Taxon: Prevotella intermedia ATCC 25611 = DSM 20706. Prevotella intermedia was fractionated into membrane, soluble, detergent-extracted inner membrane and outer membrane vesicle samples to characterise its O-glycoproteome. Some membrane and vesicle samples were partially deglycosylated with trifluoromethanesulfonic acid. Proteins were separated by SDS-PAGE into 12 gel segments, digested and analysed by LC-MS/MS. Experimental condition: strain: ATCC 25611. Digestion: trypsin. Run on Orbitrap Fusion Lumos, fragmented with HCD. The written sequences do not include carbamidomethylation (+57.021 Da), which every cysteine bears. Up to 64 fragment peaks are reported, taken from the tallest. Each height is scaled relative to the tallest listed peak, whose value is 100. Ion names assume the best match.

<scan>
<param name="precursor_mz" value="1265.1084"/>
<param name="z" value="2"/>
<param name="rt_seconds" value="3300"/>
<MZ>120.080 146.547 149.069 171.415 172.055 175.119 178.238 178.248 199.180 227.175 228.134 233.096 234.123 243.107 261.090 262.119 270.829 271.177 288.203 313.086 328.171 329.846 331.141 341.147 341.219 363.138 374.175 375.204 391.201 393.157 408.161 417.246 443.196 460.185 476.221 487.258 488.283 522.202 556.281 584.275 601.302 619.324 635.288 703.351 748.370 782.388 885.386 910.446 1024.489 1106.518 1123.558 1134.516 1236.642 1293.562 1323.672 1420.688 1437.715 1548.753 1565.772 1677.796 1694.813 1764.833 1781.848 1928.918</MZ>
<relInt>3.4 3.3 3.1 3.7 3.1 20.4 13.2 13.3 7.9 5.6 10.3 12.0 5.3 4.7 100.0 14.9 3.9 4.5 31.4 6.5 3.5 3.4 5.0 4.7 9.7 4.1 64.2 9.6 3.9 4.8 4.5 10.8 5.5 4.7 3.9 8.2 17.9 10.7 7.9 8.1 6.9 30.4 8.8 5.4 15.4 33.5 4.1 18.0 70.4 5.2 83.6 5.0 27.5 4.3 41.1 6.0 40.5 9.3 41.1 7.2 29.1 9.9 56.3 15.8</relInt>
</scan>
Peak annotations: y1 (175.119), y2 (288.203), y3 (417.246), y4 (488.283), y5 (619.324), y6 (782.388), y7 (910.446), y8 (1024.489), y9 (1123.558), y10 (1236.642), y11 (1323.672), y12 (1437.715), y13 (1565.772), y14 (1694.813), y15 (1781.848), y16 (1928.918), b2 (261.090), b3 (374.175), b4 (487.258), b5 (601.302), b6 (748.370), y2-NH3 (271.177), y12-NH3 (1420.688), y13-NH3 (1548.753), y14-NH3 (1677.796), y15-NH3 (1764.833), b5-NH3 (584.275), a2 (233.096), internal II-CO (199.180), internal II (227.175), internal IN (228.134), internal NF-CO (234.123), internal QN (243.107), internal NF (262.119), internal IIN (341.219), internal INF (375.204), immonium F (120.080)
Proposed sequence: MEIINFSEQNSIVNQYMAEIR - near certain, 99%
Modified residues: none
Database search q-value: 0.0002
Measured neutral mass: 2528.202 Da